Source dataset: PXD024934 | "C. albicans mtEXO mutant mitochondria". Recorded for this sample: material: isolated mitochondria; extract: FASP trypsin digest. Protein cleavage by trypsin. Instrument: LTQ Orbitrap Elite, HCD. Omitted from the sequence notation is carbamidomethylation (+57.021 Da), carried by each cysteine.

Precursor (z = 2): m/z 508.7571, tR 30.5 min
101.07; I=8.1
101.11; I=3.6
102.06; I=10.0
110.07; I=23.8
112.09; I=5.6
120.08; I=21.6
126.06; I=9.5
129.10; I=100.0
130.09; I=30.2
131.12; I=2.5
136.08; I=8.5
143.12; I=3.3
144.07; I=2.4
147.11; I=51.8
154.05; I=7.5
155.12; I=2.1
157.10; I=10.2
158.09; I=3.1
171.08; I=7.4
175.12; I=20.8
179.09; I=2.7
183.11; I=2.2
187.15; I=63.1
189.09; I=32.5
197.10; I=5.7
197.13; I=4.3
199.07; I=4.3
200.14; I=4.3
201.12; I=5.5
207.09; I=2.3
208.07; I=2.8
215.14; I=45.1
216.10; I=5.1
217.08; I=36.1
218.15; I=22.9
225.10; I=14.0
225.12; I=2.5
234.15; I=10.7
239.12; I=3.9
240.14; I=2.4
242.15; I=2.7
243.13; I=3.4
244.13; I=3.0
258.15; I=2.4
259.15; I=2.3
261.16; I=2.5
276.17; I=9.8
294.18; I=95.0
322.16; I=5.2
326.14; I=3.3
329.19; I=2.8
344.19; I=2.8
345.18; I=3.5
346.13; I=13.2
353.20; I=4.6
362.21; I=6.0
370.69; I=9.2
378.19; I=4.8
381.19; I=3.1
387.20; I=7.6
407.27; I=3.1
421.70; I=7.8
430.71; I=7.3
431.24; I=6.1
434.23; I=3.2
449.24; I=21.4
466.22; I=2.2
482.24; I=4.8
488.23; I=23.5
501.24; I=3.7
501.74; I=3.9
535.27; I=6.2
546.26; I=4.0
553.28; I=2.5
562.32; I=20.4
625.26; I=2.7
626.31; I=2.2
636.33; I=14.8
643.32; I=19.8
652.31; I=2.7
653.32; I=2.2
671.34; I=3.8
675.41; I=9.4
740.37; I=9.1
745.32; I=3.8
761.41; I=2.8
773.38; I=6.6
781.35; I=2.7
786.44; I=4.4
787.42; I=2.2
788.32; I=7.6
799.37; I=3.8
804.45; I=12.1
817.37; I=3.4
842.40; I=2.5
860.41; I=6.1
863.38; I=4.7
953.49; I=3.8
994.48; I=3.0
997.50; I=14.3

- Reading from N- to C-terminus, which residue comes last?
  The residue is lysine (K).

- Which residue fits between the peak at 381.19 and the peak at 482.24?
  Observed difference: 101.05. Matching residue: threonine (T). Residue mass: 101.05.

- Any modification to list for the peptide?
  No, nothing to report.

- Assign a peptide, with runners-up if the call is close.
  1) GVSHTTSEAK 0.99

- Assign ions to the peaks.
  147.11  y1
218.15  y2
434.23  y4
535.27  y5
636.33  y6
773.38  y7
387.20  y7 2+
860.41  y8
430.71  y8 2+
157.10  b2
244.13  b3
381.19  b4
482.24  b5
799.37  b8
130.09  y1-NH3
200.14  y2-H2O
201.12  y2-NH3
329.19  y3-H2O
378.19  y7-H2O 2+
842.40  y8-H2O
421.70  y8-H2O 2+
652.31  b7-H2O
781.35  b8-H2O
129.10  a2
353.20  a4
101.11  imm(K)
102.06  imm(E)
110.07  imm(H)